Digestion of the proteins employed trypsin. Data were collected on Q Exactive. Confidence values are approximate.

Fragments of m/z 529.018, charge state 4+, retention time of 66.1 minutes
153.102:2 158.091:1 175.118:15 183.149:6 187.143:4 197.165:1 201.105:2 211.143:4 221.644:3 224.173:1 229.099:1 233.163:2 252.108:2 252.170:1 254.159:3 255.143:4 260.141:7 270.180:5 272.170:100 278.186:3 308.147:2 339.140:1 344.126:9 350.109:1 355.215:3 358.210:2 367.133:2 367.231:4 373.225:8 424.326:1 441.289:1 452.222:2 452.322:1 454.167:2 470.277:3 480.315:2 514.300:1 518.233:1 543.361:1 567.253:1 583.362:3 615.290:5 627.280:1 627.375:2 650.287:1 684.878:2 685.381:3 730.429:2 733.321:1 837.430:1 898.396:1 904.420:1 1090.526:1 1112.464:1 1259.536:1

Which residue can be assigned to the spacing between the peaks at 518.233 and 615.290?
The residue matching the gap of 97.057 is proline (P), residue mass 97.053.

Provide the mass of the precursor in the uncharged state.
By the relation M = (m/z − 1.00728) × 4, M is 2112.043 Da.

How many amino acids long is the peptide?
Residue count: 18.

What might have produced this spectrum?
MKLPIFLDNHSTTPMDPR (confidence 0.99)

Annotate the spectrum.
158.09 -> y1-NH3, 175.12 -> y1, 183.15 -> int LP-CO, 201.11 -> int PM-CO, 211.14 -> int LP, 229.10 -> int PM, 252.11 -> int NH, 254.16 -> y2-H2O, 255.14 -> y2-NH3, 260.14 -> b2, 272.17 -> y2, 308.15 -> y5(2+), 339.14 -> int NHS, 344.13 -> int PMD, 355.22 -> b3-H2O, 358.21 -> int PIF, 367.13 -> int DNH, 373.23 -> b3, 452.32 -> int KLPI, 454.17 -> int DNHS, 470.28 -> b4, 518.23 -> y4, 583.36 -> b5, 615.29 -> y5, 730.43 -> b6, 904.42 -> y8

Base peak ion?
m/z 272.170: y2, the last 2 residues (PR), charge 1+.

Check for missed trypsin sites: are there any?
Missed cleavage count: 1; located after K2.